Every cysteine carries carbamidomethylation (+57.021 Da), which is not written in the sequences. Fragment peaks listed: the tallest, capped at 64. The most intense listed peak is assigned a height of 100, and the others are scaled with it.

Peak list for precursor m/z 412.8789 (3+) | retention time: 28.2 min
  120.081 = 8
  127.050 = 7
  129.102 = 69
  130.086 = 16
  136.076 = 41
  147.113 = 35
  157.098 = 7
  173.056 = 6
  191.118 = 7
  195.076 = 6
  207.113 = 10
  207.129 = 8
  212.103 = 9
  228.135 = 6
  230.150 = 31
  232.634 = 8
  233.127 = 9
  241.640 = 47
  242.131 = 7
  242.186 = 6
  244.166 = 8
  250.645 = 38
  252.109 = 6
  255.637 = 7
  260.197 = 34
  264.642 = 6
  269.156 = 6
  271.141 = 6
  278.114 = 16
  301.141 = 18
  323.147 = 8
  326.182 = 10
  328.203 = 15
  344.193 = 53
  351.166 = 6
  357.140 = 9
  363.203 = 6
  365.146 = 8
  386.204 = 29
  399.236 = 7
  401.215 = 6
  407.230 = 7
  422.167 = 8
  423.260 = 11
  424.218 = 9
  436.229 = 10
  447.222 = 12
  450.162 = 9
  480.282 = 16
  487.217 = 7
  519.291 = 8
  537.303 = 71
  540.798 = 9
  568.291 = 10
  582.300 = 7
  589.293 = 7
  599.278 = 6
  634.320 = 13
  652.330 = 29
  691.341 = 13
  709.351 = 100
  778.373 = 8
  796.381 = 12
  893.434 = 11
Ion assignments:
m/z 147.113: y1 +K
m/z 260.197: y2 +L
m/z 423.260: y3 +Y
m/z 480.282: y4 +G
m/z 537.303: y5 +G
m/z 269.156: y5^2
m/z 652.330: y6 +D
m/z 709.351: y7 +G
m/z 796.381: y8 +S
m/z 893.434: y9 +P
m/z 447.222: y9^2
m/z 568.291: y11^2 +KN
m/z 230.150: b2 +TK
m/z 344.193: b3 +N
m/z 264.642: b5^2 +PS
m/z 129.102: y1-H2O
m/z 130.086: y1-NH3
m/z 242.186: y2-H2O
m/z 634.320: y6-H2O
m/z 691.341: y7-H2O
m/z 778.373: y8-H2O
m/z 326.182: b3-H2O
m/z 424.218: b4-NH3
m/z 255.637: b5-H2O^2
m/z 173.056: int GD
m/z 212.103: int NP
m/z 278.114: int GGY
m/z 357.140: int PSGD
m/z 136.076: imm(Y)
Call: TKNPSGDGGYLK (99%)
Formula: C53H85N15O19
Theoretical neutral mass: 1235.6146 Da
Precursor error: +0.2 ppm
Intensity explained: 64%
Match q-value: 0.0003
Taxon: Candida albicans
Measured neutral mass: 1235.615 Da
Residues the ladder does not order: none

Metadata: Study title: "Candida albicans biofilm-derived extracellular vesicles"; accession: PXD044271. The sample originates from Candida albicans. Experimental condition: strain: SC5314; material: biofilm-derived extracellular vesicles; medium: RPMI 1640 with HEPES; time: 48 h biofilm growth. Protein cleavage by trypsin. The measurements were made on Q Exactive HF.